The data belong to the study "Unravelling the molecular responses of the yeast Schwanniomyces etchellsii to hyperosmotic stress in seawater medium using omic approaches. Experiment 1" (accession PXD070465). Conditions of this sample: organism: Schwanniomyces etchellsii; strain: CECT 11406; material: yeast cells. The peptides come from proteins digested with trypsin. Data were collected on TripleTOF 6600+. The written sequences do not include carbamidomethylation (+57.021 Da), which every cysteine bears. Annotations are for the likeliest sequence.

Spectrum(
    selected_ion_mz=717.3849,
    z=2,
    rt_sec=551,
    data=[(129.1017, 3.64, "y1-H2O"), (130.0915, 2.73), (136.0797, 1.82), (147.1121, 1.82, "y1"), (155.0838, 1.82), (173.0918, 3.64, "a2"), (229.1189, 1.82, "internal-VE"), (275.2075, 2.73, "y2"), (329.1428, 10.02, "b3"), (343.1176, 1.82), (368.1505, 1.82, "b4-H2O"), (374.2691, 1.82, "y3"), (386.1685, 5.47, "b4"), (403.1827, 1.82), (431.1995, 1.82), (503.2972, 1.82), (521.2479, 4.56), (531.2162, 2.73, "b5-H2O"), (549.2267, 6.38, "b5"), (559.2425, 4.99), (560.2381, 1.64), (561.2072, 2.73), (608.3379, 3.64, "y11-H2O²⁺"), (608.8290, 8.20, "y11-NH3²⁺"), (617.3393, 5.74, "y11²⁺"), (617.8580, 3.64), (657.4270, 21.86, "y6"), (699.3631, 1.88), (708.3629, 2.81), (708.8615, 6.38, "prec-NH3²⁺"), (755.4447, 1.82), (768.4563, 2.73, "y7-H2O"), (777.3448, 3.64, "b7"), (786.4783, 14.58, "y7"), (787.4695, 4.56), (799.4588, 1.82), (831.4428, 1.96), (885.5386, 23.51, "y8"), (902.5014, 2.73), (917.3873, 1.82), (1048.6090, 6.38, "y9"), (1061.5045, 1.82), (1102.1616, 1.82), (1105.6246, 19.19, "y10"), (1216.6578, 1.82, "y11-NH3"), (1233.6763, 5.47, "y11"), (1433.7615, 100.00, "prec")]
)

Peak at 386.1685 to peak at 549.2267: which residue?
The separation is 163.0582, consistent with tyrosine (Y) at residue mass 163.0633.

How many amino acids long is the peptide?
Residue count: 13.

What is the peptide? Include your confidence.
AEQGYVEPSVVKK
Probability correct: 0.99
Other candidates: nothing close